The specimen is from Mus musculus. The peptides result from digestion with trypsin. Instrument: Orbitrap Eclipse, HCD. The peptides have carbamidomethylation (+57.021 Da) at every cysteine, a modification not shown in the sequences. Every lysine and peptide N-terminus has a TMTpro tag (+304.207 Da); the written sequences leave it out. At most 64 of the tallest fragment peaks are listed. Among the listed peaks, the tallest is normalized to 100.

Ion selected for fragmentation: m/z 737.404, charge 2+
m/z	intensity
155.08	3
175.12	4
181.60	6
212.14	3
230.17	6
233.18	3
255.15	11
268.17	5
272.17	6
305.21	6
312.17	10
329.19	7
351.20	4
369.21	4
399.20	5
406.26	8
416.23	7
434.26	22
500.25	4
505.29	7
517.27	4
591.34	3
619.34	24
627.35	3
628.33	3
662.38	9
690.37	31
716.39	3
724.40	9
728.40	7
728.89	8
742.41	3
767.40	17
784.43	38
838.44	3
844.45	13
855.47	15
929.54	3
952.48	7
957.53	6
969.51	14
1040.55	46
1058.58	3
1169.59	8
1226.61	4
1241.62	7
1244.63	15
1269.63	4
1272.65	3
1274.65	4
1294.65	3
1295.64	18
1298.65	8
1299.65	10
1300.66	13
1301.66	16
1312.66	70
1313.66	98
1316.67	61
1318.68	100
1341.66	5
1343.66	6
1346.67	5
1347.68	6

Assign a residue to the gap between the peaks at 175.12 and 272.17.
A gap of 97.05 fits proline (P), residue mass 97.05.

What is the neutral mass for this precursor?
Take the m/z, subtract 1.00728, multiply what remains by 2, and you get 1472.793 Da.

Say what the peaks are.
175.12 y1 +R, 272.17 y2 +P, 329.19 y3 +G, 416.23 y4 +S, 517.27 y5 +T, 784.43 y8 +PGL, 855.47 y9 +A, 969.51 y10 +N, 1040.55 y11 +A, 434.26 b1 +E, 505.29 b2 +A, 619.34 b3 +N, 690.37 b4 +A, 844.45 b6 +PG, 957.53 b7 +L, 1058.58 b8 +T, 255.15 y2-NH3, 312.17 y3-NH3, 399.20 y4-NH3, 500.25 y5-NH3, 767.40 y8-NH3, 838.44 y9-NH3, 952.48 y10-NH3, 406.26 a1, 591.34 a3, 662.38 a4, 929.54 a7, 728.40 p-H2O 2+, 728.89 p-NH3 2+, 268.17 int PGL, 369.21 int PGLT, 305.21 tag ion

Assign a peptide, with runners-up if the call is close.
EANAPGLTSGPR (confidence 99%)

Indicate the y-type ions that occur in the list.
y1, y2, y3, y4, y5, y8, y9, y10 and y11.